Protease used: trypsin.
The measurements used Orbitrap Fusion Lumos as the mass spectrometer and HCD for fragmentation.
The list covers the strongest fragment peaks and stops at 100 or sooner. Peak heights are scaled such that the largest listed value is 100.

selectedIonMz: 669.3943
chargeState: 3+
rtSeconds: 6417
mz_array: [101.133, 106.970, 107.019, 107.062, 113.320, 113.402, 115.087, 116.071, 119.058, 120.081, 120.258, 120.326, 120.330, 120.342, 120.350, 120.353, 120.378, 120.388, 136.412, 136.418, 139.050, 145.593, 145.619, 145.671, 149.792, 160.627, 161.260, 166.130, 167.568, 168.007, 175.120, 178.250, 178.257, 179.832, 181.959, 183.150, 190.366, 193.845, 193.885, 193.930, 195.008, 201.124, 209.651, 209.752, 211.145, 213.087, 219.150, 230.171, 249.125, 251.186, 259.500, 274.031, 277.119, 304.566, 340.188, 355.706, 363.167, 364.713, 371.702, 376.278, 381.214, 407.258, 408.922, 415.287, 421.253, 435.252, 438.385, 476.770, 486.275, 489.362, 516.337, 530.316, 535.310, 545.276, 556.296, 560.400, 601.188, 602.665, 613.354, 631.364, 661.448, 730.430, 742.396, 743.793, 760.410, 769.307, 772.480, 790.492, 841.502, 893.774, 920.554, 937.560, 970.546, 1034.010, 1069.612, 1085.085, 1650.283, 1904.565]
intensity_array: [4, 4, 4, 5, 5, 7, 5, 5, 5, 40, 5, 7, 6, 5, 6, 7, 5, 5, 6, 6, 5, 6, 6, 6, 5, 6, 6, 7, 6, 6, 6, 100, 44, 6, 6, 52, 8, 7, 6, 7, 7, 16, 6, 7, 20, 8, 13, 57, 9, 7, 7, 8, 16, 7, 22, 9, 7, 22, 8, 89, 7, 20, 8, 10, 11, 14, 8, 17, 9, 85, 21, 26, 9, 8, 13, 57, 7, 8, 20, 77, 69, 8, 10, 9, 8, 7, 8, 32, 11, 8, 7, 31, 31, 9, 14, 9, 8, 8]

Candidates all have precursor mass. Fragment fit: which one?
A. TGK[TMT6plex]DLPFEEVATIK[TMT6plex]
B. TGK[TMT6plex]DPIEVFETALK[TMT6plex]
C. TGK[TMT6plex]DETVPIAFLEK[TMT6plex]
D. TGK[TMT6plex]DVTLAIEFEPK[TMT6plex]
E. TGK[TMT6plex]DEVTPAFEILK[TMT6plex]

Result: B, TGK[TMT6plex]DPIEVFETALK[TMT6plex]. Matches (b and y ions) = 7 for A, 14 for B, 4 for C, 4 for D and 5 for E.

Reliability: 0.99
Ion assignments:
| m/z | ion |
|---|---|
| 376.278 | y1 |
| 489.362 | y2 |
| 631.364 | b4 |
| 661.448 | y4 |
| 560.400 | y3 |
| 230.171 | cleaved tag |
| 183.150 | internal-PI-CO |
| 120.081 | imm F |
| 790.492 | y5 |
| 970.546 | b7 |
| 937.560 | y6 |
| 530.316 | internal-GK[TMT6plex]D |
| 340.188 | internal-PIE |
| 364.713 | b5^2+ |
| 516.337 | b3 |
| 613.354 | b4-H2O |
| 211.145 | internal-PI |
| 476.770 | b7-H2O^2+ |
| 277.119 | internal-FE |
| 1069.612 | b8 |
| 841.502 | b6 |
| 421.253 | b6^2+ |
| 415.287 | internal-GK[TMT6plex] |
| 355.706 | b5-H2O^2+ |
| 249.125 | internal-FE-CO |
| 535.310 | b8^2+ |
| 213.087 | internal-DP |
| 772.480 | y5-H2O |